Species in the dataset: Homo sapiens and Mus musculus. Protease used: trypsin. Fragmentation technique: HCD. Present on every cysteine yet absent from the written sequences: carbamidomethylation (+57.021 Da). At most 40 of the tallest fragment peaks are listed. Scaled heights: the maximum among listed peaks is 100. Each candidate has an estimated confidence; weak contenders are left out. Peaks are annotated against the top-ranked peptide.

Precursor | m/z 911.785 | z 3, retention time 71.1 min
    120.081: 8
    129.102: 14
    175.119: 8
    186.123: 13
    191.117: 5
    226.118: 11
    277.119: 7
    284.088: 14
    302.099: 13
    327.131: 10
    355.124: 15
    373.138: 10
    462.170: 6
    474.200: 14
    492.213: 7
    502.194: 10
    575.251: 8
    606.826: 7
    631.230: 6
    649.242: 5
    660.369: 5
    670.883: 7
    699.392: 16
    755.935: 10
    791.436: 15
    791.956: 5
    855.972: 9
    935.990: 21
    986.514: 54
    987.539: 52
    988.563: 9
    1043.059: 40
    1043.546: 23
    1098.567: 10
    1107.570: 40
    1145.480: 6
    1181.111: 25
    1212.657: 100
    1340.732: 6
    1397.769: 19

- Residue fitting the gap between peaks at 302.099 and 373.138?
  The gap comes to 71.039. The residue that fits is alanine (A), residue mass 71.037.

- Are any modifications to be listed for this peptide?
  None.

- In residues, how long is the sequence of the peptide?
  24 residues in total.

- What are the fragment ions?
  y1	175.12
y6	791.44
y8	987.54
y10	1212.66
y10²⁺	606.83
y11	1340.73
y11²⁺	670.88
y12	1397.77
y12²⁺	699.39
y13²⁺	755.94
y15²⁺	855.97
y16²⁺	935.99
y17²⁺	986.51
y18²⁺	1043.06
y19²⁺	1107.57
y20²⁺	1181.11
b3	302.10
b4	373.14
b6	649.24
y9-NH3	1098.57
b3-H2O	284.09
b4-H2O	355.12
b5-H2O	502.19
b6-H2O	631.23
internal GK	186.12
internal PQ	226.12
internal FE	277.12
internal CEAI	474.20
Imm-F	120.08

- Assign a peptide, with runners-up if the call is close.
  {"EGDAFELTCEAIGKPQPVMVTWVR": 0.99}

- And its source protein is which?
  Cell adhesion molecule 1 (Cadm1, Q8R5M8, Mus musculus), residues 262 to 285.

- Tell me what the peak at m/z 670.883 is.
  The peak at m/z 670.883 is y11²⁺: the last 11 residues (KPQPVMVTWVR), charge 2+.

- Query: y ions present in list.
  y1, y6, y8, y10, y11, y12, y13, y15, y16, y17, y18, y19 and y20.